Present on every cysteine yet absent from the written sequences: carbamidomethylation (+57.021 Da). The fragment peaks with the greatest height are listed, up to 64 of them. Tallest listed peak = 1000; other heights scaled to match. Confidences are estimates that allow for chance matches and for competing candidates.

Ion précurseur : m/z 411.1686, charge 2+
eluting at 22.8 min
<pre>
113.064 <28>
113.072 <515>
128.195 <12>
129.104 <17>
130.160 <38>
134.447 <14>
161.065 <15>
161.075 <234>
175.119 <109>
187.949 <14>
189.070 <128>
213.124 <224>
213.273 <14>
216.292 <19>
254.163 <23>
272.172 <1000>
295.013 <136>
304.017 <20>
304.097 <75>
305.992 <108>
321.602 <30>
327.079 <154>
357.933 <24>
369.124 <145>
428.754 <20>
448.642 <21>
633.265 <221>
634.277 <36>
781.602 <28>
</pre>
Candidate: GMDMDPR
Probability correct: 90%
Modifications: none
Mass error: +2.3 ppm
Intensity explained: 52%
Protein's organism: Homo sapiens
Measured neutral mass: 820.323 Da
Order not shown by the fragments: G1-M2, M4-D5
Annotation:
  161.075 a2
  175.119 y1
  189.070 b2
  254.163 y2-H2O
  272.172 y2
  304.097 b3
  633.265 y5

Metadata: The sample analysed here came from Homo sapiens. enzyme=trypsin. The peptide ions were fragmented by HCD.